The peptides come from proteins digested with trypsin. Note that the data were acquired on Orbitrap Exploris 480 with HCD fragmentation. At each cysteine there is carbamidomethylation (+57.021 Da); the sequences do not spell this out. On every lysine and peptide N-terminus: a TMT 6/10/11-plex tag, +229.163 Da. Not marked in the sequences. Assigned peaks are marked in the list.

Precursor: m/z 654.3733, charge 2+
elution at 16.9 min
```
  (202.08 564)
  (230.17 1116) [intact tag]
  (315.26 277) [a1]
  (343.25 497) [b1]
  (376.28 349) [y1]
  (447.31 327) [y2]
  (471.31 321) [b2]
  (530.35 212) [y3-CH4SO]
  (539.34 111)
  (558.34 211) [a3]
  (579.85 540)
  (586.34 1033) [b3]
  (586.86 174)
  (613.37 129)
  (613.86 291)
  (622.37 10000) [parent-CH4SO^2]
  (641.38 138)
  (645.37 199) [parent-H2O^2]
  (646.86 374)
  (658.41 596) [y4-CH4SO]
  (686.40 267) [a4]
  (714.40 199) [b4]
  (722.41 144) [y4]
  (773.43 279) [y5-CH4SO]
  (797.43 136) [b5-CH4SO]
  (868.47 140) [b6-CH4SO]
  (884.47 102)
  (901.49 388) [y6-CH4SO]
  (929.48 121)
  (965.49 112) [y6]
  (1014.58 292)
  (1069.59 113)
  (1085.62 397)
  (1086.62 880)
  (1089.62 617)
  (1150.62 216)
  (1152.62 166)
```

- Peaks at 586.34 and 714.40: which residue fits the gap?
  Gap of 128.06 observed, consistent with residue mass 128.06 for glutamine (Q).

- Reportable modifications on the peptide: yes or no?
  Yes (oxidation on M5).

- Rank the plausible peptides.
  LQDQM[+15.9949]AK - almost certain

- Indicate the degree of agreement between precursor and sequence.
  Taking 654.3733 as the calculated m/z, the error equals 0.0 ppm.